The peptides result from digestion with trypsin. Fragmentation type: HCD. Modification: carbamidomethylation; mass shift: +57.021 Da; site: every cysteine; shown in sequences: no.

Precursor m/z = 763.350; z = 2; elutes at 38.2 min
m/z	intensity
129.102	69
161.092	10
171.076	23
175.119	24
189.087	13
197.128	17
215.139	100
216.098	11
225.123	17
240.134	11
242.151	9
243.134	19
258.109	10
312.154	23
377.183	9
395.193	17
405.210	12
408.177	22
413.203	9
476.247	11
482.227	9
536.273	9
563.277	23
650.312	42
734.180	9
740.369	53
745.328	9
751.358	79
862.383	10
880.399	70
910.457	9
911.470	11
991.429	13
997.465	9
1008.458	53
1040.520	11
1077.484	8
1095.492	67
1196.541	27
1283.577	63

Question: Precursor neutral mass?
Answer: Computed: 1524.685 Da. Method: (m/z − 1.00728) × 2.

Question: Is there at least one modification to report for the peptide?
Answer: Negative.

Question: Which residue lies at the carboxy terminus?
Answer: That is arginine (R).

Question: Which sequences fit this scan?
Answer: EISTSQETSSATER (secure)

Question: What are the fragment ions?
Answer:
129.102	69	?
161.092	10	ST-CO internal
171.076	23	ST-H2O internal
175.119	24	y1
189.087	13	ST internal
197.128	17	?
215.139	100	a2
216.098	11	SQ internal
225.123	17	b2-H2O
240.134	11	?
242.151	9	?
243.134	19	b2
258.109	10	QE internal
312.154	23	b3-H2O
377.183	9	?
395.193	17	?
405.210	12	y3
408.177	22	?
413.203	9	b4-H2O
476.247	11	y4
482.227	9	?
536.273	9	?
563.277	23	y5
650.312	42	y6
734.180	9	?
740.369	53	?
745.328	9	?
751.358	79	y7
862.383	10	y8-H2O
880.399	70	y8
910.457	9	?
911.470	11	?
991.429	13	y9-NH3
997.465	9	?
1008.458	53	y9
1040.520	11	?
1077.484	8	y10-H2O
1095.492	67	y10
1196.541	27	y11
1283.577	63	y12

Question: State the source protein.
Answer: Mucin-16 (MUC16, Q8WXI7), residues 8712 to 8725.

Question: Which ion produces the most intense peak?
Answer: What appears at m/z 215.139 is a2, namely the first 2 residues (EI), charge 1+, minus CO.

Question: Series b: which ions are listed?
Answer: b2.